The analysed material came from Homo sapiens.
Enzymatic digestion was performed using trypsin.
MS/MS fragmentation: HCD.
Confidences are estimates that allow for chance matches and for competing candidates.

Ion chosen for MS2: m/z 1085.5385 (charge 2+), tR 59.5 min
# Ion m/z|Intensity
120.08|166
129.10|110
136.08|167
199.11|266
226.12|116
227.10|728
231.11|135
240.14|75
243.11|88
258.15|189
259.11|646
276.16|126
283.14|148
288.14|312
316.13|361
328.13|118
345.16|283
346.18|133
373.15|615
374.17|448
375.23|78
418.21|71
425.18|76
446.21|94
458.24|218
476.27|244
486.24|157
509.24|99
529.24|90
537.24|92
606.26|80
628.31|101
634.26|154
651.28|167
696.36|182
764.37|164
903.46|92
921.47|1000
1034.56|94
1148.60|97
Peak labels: y2 = 276.16 | y3 = 375.23 | y4 = 476.27 | y6 = 696.36 | y8 = 921.47 | y9 = 1034.56 | y10 = 1148.60 | b2 = 259.11 | b3 = 316.13 | b4 = 373.15 | b5 = 486.24 | y1-H2O = 129.10 | y2-H2O = 258.15 | y8-H2O = 903.46 | a2 = 231.11 | a3 = 288.14 | a4 = 345.16 | a5 = 458.24 | PE-CO internal = 199.11 | PQ internal = 226.12 | PE internal = 227.10 | PQG internal = 283.14 | PEF internal = 374.17 | FYN internal = 425.18 | PQGY internal = 446.21 | PEFY internal = 537.24 | PEFYN internal = 651.28 | PEFYNI internal = 764.37 | imm F = 120.08 | imm Y = 136.08
Candidate peptides:
#1 (pyro)-QFGGLPEFYNIPQGYTVEK: 0.99
Chemical formula: C103H144N22O30
Theoretical neutral mass: 2169.0419 Da
Error: +9.5 ppm
Share of listed intensity explained: 88%
Protein's organism: Homo sapiens
Residues whose order the peaks leave open: Q1-F2, P6-Y9, P12-Q13, G14-Y15, E18-K19